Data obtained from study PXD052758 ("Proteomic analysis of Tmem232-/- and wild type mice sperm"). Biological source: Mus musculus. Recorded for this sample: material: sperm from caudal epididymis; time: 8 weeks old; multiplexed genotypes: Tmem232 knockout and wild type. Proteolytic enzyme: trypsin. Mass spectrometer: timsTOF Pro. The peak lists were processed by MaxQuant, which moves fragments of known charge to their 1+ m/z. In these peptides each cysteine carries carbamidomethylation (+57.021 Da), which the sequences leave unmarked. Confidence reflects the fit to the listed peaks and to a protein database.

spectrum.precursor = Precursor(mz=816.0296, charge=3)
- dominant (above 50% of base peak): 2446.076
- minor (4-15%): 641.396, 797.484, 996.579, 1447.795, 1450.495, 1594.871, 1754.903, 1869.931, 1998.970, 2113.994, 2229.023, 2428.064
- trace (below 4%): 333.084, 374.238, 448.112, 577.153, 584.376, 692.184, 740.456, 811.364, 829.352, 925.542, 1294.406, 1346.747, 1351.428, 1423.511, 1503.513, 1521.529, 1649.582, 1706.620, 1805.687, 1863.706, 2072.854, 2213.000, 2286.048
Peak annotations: y3 (374.238) | y5 (584.376) | y6 (641.396) | y7 (740.456) | y8 (797.484) | y9 (925.542) | y10 (996.579) | y14 (1346.747) | y15 (1447.795) | y16 (1594.871) | y17 (1754.903) | y18 (1869.931) | y19 (1998.970) | y20 (2113.994) | y21 (2229.023) | y22 (2286.048) | b3 (333.084) | b4 (448.112) | b5 (577.153) | b6 (692.184) | b11 (1294.406) | b12 (1351.428) | b13 (1450.495) | b14 (1521.529) | b15 (1649.582) | b16 (1706.620) | b17 (1805.687) | b20 (2072.854) | b14-H2O (1503.513) | precursor (2446.076)
Possible peptides:
1) CGDDEDCFTGHGVAQGVGPIINK (0.99)
Molecular formula: C101H156N30O37S2 | Calculated monoisotopic mass: 2445.0689 Da | Precursor error: -0.8 ppm | Matched intensity: 92% | Backbone bonds with an ion: 18 of 22 | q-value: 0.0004 | Protein match: Sperm acrosome membrane-associated protein 4 (Spaca4, Q80ZQ0) | Measured neutral mass: 2445.067 Da